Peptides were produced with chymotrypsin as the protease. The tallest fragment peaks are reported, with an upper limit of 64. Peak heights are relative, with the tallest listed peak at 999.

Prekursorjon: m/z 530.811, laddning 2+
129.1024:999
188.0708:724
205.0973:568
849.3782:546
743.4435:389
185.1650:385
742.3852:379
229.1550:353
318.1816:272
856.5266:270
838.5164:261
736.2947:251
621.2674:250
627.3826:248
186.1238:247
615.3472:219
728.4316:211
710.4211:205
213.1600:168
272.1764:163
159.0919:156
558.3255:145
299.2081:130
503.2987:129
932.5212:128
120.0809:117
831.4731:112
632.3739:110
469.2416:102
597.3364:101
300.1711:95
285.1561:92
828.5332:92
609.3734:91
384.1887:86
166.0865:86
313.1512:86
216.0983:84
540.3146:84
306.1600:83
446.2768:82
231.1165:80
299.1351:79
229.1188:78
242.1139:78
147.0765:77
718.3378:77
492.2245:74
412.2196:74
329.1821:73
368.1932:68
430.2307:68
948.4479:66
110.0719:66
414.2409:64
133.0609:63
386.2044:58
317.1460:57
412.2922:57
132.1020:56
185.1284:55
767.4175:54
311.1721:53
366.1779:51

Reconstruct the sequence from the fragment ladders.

Precursor record: m/z 530.811 | charge 2+ | neutral mass 1059.607 Da.

y ions, from the C-terminus, starting at water plus a proton (19.018):
y1 205.0973: +186.0795 = W
y2 318.1816: +113.0843 = L/I
y3 446.2768: +128.0952 = K
y4 503.2987: +57.0219 = G
y? 831.4731: +328.1744 = residues not identified by this step
y? 932.5212: +101.0481 = T
From the final y ion to the full peptide (MH+): 128.09 = K

b series, read from the N-terminus, starting from a proton (1.007):
b? 558.3255: +557.3182 = residues not identified by this step
b? 615.3472: +57.0217 = G
b? 743.4435: +128.0963 = K
b? 856.5266: +113.0831 = L/I
(MH+ - H2O) less the final b ion: 186.08 = W

The steps fix KT<328.1744>GKLW, where a mass stands for residues that they leave open. I and L are not distinguished.

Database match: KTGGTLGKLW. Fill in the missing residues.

GGTL accounts for the 328.1744 gap (calc. 328.175).
The whole peptide comes to 1059.608 Da, against 1059.607 measured.

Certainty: 99%
Ion assignments: 159.0919 [immonium W]; 205.0973 [y1]; 216.0983 [internal TGG]; 299.2081 [internal LGK]; 300.1711 [y2-H2O]; 317.1460 [internal TGGT]; 318.1816 [y2]; 329.1821 [internal GGTL]; 412.2922 [internal LGKL]; 446.2768 [y3]; 503.2987 [y4]; 540.3146 [b6-H2O]; 558.3255 [b6]; 597.3364 [b7-H2O]; 615.3472 [b7]; 743.4435 [b8]; 828.5332 [a9]; 831.4731 [y8]; 838.5164 [b9-H2O]; 856.5266 [b9]; 932.5212 [y9]